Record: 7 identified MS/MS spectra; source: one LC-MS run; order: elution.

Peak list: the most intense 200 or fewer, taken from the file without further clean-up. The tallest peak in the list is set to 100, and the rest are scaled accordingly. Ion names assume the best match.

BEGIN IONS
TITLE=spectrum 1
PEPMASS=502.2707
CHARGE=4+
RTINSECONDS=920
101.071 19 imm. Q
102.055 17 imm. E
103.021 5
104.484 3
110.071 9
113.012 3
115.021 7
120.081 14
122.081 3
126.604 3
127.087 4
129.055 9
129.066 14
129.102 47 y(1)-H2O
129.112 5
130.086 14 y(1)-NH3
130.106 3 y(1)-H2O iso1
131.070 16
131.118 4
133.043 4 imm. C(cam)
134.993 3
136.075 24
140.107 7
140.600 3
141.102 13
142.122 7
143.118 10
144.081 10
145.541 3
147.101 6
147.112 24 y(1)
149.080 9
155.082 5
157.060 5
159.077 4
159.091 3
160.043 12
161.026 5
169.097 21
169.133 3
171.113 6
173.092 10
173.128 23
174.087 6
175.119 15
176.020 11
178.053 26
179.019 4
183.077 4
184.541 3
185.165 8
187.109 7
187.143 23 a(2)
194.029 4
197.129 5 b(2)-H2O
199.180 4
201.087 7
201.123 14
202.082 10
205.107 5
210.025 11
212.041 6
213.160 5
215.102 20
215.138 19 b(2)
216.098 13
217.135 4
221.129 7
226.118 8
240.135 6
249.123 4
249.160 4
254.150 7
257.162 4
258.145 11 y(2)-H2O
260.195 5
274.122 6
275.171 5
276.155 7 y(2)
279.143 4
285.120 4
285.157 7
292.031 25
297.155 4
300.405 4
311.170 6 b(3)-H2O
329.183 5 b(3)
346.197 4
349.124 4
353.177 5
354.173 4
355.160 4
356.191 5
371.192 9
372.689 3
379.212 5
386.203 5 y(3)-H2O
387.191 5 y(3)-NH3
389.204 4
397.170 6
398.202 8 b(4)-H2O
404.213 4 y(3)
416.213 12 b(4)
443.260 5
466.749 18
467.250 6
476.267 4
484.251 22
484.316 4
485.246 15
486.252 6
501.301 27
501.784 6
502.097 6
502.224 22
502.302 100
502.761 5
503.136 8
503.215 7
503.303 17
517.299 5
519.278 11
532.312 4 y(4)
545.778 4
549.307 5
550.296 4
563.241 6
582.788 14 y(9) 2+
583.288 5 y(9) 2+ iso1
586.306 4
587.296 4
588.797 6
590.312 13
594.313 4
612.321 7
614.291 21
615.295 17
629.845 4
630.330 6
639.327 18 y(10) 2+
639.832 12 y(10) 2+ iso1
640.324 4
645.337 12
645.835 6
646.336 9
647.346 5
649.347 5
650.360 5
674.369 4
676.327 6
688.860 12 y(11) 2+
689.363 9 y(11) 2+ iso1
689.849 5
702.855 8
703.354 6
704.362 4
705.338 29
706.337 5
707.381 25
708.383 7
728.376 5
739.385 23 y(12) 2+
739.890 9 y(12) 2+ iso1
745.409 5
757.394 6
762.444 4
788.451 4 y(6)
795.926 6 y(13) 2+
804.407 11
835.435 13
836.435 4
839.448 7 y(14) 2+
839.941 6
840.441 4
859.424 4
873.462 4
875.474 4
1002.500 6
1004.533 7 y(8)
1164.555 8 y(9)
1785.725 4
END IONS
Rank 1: ITNSLTVLC[Carbamidomethyl]SEKQKQEK
Reliability: 99%

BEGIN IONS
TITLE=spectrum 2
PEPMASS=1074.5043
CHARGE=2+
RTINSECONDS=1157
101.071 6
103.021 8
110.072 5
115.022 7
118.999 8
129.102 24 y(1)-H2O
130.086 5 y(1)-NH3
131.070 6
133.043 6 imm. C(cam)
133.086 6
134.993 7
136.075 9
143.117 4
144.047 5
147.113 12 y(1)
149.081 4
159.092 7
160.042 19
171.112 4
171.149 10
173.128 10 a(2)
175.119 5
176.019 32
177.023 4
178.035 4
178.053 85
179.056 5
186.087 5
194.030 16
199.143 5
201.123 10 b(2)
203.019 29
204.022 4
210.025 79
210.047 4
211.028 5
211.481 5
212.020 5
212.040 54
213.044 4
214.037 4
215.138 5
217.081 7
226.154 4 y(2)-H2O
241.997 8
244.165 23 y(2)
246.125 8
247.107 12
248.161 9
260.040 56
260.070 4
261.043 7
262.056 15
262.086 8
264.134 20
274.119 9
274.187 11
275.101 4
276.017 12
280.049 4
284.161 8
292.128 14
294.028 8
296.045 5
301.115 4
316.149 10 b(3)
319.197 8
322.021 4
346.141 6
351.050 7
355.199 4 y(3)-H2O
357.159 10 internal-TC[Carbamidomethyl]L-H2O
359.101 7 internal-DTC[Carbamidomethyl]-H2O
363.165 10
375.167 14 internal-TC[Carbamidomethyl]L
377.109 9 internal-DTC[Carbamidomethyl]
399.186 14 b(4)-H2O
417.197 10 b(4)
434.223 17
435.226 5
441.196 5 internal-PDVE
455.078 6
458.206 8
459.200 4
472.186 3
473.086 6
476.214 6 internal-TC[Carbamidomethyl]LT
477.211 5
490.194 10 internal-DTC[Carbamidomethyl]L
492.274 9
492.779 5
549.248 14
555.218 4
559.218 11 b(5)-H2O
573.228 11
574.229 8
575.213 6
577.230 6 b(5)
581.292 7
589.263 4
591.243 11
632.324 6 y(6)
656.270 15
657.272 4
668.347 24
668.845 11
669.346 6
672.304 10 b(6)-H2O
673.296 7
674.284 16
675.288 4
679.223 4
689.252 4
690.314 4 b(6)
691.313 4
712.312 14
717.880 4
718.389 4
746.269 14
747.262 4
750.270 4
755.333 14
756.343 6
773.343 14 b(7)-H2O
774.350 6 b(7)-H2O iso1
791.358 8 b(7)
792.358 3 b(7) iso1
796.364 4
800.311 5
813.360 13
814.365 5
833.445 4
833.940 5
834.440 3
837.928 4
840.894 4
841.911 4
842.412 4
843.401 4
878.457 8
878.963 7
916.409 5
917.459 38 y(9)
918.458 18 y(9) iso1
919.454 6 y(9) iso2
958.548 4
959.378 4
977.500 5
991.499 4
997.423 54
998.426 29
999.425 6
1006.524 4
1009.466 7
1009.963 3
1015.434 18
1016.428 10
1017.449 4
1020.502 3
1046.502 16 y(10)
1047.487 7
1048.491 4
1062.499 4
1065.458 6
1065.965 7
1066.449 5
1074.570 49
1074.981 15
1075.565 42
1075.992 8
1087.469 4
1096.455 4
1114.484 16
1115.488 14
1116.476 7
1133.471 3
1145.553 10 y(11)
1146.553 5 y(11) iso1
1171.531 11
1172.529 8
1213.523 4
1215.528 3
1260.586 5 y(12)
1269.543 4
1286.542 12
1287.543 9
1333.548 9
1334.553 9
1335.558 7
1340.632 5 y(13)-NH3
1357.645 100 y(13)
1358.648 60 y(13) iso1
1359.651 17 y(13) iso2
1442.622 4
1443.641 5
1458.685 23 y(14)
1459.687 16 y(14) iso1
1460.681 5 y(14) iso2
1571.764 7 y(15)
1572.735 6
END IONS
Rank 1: TVDTC[Carbamidomethyl]LTPDVEPSTSTAEPK
Reliability: 99%

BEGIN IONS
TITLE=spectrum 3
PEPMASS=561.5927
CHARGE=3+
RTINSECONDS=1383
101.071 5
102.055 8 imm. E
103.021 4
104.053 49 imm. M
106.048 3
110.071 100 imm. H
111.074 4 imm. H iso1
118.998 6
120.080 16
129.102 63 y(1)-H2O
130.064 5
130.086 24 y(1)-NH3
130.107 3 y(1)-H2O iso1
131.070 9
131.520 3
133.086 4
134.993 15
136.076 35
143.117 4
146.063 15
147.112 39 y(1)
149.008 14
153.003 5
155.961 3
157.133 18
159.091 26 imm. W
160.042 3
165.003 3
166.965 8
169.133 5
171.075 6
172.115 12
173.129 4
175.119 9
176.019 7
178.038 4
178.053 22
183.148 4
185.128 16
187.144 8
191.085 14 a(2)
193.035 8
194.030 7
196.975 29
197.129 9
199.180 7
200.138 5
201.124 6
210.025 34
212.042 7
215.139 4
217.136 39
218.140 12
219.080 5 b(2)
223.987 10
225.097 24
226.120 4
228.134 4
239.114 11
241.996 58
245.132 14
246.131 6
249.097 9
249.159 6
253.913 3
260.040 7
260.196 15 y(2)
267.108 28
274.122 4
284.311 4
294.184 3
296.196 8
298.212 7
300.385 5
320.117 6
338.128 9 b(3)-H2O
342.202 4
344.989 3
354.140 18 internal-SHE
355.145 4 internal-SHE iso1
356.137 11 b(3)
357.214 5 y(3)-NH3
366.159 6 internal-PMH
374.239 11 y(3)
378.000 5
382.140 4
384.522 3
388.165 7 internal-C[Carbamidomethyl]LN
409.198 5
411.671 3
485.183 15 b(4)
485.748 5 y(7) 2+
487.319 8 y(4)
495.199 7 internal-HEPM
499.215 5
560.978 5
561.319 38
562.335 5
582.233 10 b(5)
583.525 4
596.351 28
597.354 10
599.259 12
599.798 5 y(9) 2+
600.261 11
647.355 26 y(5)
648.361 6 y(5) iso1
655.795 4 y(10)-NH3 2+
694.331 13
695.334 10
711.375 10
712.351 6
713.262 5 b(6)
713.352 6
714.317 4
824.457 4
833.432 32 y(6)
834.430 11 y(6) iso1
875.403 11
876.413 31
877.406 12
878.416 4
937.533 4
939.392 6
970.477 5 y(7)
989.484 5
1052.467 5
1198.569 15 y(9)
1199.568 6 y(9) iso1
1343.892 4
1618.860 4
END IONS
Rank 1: MSHEPMHWC[Carbamidomethyl]LNLK
Reliability: 99%

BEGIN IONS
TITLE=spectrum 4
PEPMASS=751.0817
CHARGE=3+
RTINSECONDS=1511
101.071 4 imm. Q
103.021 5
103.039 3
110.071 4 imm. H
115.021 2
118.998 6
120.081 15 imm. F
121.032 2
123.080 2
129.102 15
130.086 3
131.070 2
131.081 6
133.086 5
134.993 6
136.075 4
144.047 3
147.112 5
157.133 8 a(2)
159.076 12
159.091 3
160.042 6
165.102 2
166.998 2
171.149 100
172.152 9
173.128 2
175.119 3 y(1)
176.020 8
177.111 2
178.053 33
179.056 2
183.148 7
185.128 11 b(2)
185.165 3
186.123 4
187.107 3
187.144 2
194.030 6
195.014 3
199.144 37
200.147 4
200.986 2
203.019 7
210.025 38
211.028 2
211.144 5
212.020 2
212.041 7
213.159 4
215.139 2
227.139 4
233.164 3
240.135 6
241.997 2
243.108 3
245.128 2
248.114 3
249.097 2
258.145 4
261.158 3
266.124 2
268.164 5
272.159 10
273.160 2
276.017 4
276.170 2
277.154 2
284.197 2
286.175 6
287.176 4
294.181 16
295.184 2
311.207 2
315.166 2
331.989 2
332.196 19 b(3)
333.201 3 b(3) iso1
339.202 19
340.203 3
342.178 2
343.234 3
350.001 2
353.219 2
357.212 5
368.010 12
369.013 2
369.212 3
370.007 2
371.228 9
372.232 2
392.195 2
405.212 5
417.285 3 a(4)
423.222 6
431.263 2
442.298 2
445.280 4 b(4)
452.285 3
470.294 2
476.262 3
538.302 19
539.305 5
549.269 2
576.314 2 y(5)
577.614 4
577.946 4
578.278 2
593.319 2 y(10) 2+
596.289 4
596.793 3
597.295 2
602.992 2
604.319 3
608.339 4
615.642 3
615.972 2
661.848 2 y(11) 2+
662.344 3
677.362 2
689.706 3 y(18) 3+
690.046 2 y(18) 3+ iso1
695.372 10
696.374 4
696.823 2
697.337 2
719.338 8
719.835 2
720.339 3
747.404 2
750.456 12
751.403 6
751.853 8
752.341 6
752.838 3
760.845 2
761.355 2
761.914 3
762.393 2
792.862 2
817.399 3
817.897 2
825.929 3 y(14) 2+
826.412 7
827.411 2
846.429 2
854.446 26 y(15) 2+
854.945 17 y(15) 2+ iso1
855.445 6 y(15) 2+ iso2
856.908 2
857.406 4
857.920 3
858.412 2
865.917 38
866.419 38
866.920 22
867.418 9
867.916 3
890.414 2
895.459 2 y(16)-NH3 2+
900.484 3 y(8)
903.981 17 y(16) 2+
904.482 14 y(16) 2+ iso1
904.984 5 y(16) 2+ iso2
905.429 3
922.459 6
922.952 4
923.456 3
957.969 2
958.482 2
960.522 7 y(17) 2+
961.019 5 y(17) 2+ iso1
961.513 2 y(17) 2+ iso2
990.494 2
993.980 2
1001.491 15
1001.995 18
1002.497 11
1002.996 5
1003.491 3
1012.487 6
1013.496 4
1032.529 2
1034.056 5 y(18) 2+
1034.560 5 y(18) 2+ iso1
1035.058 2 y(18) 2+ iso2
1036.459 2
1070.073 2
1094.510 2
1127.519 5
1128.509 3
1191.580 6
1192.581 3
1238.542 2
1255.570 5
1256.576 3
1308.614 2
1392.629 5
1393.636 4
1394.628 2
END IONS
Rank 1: LAFLVGQSIHREPNLSLSNR
Reliability: 90%

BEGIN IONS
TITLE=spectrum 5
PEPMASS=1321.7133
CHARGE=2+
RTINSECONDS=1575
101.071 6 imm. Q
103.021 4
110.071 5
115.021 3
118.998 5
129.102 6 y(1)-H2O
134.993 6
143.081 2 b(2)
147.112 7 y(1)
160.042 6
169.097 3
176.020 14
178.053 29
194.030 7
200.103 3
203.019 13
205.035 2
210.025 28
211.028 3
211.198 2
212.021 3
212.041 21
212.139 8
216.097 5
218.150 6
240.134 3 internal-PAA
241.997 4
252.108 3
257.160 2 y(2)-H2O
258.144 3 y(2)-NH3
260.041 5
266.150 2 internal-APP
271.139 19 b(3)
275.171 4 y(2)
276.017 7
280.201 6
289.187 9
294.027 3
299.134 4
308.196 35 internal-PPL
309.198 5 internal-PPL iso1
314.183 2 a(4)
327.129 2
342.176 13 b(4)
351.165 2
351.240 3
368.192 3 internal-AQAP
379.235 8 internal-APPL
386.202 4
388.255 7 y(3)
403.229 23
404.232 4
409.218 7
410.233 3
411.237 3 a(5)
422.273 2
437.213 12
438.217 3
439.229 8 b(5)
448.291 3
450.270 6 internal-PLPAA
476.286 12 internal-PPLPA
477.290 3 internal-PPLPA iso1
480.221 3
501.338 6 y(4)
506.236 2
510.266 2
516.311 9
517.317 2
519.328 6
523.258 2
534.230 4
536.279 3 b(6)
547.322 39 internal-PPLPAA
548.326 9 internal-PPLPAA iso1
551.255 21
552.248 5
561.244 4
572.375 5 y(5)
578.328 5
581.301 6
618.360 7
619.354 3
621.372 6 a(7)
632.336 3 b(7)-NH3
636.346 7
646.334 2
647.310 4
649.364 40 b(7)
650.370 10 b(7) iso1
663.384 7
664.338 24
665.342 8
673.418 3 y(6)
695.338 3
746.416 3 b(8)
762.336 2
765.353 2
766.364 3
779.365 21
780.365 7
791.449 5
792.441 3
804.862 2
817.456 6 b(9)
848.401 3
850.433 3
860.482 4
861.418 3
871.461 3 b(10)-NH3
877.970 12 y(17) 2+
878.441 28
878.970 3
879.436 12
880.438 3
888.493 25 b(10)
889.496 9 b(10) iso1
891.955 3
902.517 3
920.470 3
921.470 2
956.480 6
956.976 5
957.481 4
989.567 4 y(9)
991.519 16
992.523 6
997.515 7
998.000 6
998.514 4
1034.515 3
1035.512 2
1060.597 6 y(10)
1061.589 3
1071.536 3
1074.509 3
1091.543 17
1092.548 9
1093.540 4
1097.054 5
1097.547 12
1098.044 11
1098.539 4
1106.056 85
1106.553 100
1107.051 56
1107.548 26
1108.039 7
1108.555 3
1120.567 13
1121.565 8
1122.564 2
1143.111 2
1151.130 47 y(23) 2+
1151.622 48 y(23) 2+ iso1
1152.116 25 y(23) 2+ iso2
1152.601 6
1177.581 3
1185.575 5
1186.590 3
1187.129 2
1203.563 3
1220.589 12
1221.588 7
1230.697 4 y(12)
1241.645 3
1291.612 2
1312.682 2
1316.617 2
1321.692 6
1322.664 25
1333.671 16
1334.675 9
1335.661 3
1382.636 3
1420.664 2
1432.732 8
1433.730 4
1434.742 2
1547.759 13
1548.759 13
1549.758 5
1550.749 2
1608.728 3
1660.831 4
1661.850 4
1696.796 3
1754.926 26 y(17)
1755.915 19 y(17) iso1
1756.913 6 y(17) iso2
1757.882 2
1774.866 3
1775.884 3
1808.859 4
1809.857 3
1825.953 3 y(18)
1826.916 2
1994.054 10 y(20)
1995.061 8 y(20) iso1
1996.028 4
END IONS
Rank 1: AAQAPPLPAAPPNTDAVASTQTALLQK
Reliability: 99%

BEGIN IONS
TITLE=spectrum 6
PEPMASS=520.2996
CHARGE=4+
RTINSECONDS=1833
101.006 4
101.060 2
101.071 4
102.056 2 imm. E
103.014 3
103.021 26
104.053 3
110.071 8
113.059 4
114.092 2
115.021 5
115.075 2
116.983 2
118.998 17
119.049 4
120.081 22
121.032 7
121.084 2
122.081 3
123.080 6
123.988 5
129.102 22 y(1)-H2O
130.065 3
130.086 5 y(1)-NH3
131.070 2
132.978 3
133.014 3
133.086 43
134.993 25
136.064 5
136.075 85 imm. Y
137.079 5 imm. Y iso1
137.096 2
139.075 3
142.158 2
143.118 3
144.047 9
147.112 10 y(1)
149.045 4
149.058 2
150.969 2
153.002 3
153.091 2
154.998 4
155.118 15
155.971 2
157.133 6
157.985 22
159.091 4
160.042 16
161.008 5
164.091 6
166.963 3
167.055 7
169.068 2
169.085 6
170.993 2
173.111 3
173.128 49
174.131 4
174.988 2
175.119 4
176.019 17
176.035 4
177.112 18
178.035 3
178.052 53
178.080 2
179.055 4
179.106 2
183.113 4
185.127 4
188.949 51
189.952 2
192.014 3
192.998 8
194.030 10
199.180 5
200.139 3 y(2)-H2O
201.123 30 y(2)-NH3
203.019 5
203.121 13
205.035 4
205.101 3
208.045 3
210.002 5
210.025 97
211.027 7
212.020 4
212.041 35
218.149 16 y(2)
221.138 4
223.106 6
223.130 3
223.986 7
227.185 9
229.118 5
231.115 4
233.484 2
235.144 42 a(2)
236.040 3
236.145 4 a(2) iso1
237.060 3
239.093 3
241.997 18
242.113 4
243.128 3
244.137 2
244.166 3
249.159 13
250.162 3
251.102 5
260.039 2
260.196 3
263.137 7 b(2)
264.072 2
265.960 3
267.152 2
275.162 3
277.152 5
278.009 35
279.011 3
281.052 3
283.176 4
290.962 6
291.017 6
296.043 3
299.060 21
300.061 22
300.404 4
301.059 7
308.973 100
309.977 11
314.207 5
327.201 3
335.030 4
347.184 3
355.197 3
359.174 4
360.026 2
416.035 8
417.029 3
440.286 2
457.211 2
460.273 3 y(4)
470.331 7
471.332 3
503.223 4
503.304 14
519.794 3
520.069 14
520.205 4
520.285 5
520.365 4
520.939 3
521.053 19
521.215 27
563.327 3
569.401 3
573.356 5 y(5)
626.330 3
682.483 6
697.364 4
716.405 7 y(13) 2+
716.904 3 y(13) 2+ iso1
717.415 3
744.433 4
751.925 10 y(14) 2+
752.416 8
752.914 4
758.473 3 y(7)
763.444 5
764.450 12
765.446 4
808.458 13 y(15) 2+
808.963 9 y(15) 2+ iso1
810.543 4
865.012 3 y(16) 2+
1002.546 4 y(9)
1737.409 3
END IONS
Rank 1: VYSILASTLKDEGKLLEAK
Reliability: 90%
Apparently also in the isolation window: MVQLVPLLK [z=2] - 231.115 b(2), 260.196 y(2), 359.174 b(3), 470.331 y(4), 569.401 y(5), 682.483 y(6), 810.543 y(7)

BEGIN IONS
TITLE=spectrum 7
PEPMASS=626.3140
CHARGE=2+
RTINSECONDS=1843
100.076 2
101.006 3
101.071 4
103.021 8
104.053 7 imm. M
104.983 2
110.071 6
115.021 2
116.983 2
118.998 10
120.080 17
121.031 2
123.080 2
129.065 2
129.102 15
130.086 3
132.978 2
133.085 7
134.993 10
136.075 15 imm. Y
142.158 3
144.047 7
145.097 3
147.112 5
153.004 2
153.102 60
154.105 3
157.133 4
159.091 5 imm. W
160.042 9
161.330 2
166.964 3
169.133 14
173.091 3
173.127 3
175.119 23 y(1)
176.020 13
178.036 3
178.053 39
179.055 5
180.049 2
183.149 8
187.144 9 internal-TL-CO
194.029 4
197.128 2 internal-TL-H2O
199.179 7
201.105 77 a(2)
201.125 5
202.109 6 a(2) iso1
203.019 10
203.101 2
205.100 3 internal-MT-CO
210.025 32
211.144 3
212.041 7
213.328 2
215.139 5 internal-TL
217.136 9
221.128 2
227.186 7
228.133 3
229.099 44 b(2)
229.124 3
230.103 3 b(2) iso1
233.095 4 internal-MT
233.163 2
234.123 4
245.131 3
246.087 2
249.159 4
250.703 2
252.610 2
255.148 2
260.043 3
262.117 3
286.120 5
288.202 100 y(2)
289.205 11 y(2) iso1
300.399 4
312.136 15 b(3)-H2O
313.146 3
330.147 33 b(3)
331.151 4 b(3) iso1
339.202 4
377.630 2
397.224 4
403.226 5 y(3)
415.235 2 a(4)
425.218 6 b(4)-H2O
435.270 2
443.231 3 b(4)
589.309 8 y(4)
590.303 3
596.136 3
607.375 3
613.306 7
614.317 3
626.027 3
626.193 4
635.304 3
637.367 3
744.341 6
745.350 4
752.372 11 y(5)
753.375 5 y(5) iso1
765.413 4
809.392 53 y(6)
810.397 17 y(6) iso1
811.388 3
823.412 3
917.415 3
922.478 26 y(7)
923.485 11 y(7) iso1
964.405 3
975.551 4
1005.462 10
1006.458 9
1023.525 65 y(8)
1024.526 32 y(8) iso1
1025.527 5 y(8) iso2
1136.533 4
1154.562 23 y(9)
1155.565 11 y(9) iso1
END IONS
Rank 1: PMTLGYWDIR
Reliability: 99%

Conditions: The sample was taken from Mus musculus. Sample details: strain: C57BL/6; material: testis lysate; treatment: anti-TSSK2 immunoprecipitation; extract: co-immunoprecipitation on Protein G beads. Proteins were proteolysed with trypsin. Fragmentation by HCD; spectra measured on Q Exactive HF.